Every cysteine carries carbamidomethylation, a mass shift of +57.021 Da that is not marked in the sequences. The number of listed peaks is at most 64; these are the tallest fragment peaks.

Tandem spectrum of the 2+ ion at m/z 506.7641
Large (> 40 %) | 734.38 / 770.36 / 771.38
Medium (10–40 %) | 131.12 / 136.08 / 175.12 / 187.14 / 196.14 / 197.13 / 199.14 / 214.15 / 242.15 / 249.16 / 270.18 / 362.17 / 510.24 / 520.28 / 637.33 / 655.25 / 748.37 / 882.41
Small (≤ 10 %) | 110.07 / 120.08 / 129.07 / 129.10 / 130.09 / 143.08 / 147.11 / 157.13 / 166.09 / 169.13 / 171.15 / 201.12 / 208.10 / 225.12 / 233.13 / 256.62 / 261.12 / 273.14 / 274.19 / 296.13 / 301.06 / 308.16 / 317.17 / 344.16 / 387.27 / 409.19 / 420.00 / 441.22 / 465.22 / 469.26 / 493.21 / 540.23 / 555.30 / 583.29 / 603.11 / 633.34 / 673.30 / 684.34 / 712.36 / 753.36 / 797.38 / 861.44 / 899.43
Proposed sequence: LQSTNFFR (0.99)
Modified residues: none | Chemical formula: C46H69N13O13 | Backbone bonds with an ion: 6 of 7 | Measured neutral mass: 1011.514 Da | Order not fixed by the main ion series: none
Fragment ions:
Imm-F 120.08
y1 175.12
a2 214.15
b2-NH3 225.12
b2 242.15
y7-H2O^2+ 441.22
y3 469.26
y4 583.29
y5 684.34
y6-H2O 753.36
y6 771.38
y7-NH3 882.41
y7 899.43
Probably mixed in: QIPYTMMK, 2+, precursor 506.25. Ions: y1 147.11, y3 409.19, y4 510.24, y5 673.30, y6 770.36

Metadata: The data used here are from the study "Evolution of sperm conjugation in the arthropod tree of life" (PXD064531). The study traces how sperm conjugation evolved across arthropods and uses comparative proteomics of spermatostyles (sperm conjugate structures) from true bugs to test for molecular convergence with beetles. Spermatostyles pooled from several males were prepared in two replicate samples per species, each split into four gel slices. The sample: organism: Cuerna striata; material: spermatostyles (pooled from several males); extract: SDS-PAGE gel slice, in-gel tryptic digest; fraction: gel slice 3. Digest: trypsin. Which instrument? Orbitrap Fusion Lumos.